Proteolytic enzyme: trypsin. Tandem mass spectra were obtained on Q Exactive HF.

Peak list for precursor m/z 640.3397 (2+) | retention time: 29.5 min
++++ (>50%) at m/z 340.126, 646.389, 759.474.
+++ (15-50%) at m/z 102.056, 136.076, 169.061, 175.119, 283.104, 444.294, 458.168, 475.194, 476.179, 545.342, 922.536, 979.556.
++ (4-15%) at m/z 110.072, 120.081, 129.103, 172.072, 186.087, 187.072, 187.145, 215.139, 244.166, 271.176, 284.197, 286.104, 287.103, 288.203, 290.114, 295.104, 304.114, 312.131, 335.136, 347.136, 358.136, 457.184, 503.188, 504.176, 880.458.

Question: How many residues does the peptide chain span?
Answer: 12 amino acid residues.

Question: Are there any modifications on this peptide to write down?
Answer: No, none.

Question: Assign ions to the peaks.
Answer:
m/z 175.119: y(1)
m/z 288.203: y(2)
m/z 444.294: y(4)
m/z 545.342: y(5)
m/z 646.389: y(6)
m/z 759.474: y(7)
m/z 922.536: y(8)
m/z 979.556: y(9)
m/z 187.072: b(2)
m/z 358.136: b(4)
m/z 271.176: y(2)-NH3
m/z 169.061: b(2)-H2O
m/z 283.104: b(3)-H2O
m/z 340.126: b(4)-H2O
m/z 503.188: b(5)-H2O
m/z 504.176: b(5)-NH3
m/z 102.056: a(1)
m/z 172.072: internal-GN
m/z 187.145: internal-IT-CO
m/z 215.139: internal-IT
m/z 335.136: internal-NGY
m/z 136.076: immonium Y

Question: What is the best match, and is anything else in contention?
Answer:
1) EGNGYITTGVLR, almost certain

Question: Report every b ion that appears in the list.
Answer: b2 and b4.

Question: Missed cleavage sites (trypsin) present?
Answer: Missed sites: 0.

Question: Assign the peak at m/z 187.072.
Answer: m/z 187.072 represents b(2), namely the first 2 residues (EG), charge 1+.